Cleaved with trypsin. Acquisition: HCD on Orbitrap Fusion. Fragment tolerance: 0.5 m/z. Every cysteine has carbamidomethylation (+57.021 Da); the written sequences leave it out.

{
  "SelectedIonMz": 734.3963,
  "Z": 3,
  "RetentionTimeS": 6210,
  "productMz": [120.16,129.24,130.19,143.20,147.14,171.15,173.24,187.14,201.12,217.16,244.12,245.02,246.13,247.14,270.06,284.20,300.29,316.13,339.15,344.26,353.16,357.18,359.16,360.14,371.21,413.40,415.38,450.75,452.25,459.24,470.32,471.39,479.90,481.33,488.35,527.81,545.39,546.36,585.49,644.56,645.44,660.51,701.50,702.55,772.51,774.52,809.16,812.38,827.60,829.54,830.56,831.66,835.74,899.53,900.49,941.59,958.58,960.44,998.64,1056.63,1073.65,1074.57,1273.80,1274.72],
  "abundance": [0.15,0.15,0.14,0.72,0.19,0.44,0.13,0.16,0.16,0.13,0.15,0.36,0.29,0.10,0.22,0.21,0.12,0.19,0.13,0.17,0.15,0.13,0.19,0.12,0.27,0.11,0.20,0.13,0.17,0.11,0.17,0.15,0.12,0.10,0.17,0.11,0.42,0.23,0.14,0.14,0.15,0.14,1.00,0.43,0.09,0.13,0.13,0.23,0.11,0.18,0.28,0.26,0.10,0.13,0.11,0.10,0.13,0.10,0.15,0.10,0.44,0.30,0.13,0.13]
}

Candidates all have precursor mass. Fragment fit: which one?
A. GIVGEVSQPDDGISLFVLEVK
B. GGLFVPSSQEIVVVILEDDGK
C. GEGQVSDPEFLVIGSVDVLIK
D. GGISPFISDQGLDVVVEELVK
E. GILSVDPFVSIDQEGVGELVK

Best fit: E

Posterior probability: 99%
Annotation: imm. F 120.16, a2 143.20, y1 147.14, b2 171.15, y4^2 245.02, b3 284.20, y3 359.16, b4 371.21, b5 470.32, y9^2 479.90, y4 488.35, y5 545.39, y6 644.56, y7 701.50, y7 M+1 702.55, y15^2 809.16, b8 829.54, y8 830.56, y9 958.58, y10 1073.65, y10 M+1 1074.57, y12 1273.80, y12 M+1 1274.72